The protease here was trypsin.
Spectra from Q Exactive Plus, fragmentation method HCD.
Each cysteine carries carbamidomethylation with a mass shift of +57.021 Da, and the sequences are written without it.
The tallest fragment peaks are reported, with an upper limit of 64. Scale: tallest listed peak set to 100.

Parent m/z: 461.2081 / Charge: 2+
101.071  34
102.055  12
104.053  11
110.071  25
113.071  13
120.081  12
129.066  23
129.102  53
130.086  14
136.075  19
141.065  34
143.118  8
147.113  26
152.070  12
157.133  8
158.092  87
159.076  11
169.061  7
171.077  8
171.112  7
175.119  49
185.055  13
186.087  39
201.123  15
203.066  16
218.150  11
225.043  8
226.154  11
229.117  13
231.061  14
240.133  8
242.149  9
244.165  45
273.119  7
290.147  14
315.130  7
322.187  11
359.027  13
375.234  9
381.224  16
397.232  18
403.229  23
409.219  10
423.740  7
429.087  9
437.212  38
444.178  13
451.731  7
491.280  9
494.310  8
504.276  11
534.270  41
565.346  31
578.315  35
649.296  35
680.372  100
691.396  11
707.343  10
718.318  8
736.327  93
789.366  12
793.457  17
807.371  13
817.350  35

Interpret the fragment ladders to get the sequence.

The precursor, m/z 461.2081 with charge state 2+, has neutral mass 920.402 Da.

Start at 19.018 (water plus a proton) and follow the y series from the C-terminus:
y1 175.119: +156.101 = R
y2 290.147: +115.028 = D
y3 403.229: +113.082 = L/I
y4 534.270: +131.041 = M
y5 649.296: +115.026 = D
y6 736.327: +87.031 = S
y7 807.371: +71.044 = A
Last y ion to whole peptide (MH+): 114.04 = N

Starting from a proton (1.007), the b series reads from the N-terminus:
b2 186.087: +185.080 = possibly A + N, or G + Q
b3 273.119: +87.032 = S

NASDMLDR matches; calculated mass 920.402 Da. The ladders do not distinguish L from I.

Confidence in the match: 99%
Assigned peaks:
  104.053 M immonium
  158.092 a2
  169.061 b2-NH3
  175.119 y1
  186.087 b2
  273.119 b3
  290.147 y2
  403.229 y3
  534.270 y4
  649.296 y5
  718.318 y6-H2O
  736.327 y6
  807.371 y7
Further peaks fit a co-eluting peptide: GAIDALHPK [z=2] - b2 129.066, y1 147.113, b3 242.149, y2 244.165, y3 381.224, y4 494.310, y5 565.346, y6 680.372, y7 793.457